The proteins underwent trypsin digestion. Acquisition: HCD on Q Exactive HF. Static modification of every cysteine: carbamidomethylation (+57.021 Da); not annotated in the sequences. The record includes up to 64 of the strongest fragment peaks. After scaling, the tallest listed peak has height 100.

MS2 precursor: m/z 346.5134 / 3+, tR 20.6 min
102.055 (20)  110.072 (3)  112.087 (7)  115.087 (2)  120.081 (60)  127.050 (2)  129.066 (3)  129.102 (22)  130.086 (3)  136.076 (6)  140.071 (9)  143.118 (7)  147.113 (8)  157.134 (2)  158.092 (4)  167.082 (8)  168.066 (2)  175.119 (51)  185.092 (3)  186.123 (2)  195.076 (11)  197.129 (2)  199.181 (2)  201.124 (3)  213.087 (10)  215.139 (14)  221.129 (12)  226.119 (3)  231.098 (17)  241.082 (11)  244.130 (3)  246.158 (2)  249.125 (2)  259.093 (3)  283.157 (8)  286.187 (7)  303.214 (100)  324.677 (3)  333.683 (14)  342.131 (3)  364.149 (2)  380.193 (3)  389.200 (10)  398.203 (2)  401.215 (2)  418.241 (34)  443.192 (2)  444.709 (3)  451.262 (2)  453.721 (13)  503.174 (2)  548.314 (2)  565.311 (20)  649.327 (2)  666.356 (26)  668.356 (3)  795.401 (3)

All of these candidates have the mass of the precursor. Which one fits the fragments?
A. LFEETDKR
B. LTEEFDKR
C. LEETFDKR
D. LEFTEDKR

Pick C, LEETFDKR. Totals of matched b and y ions: 3 for A, 6 for B, 9 for C and 5 for D.

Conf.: firm
Peaks accounted for: 102.055 imm. E | 112.087 imm. R-NH3 | 120.081 imm. F | 158.092 y1-NH3 | 175.119 y1 | 213.087 int ET-H2O | 215.139 a2 | 221.129 int TF-CO | 231.098 int ET | 241.082 int EE-H2O | 244.130 int DK | 249.125 int TF | 259.093 int EE | 283.157 y4++ | 286.187 y2-NH3 | 303.214 y2 | 324.677 y5-H2O++ | 333.683 y5++ | 364.149 int TFD | 389.200 y6-H2O++ | 398.203 y6++ | 401.215 y3-NH3 | 418.241 y3 | 453.721 y7-H2O++ | 565.311 y4 | 649.327 y5-NH3 | 666.356 y5 | 795.401 y6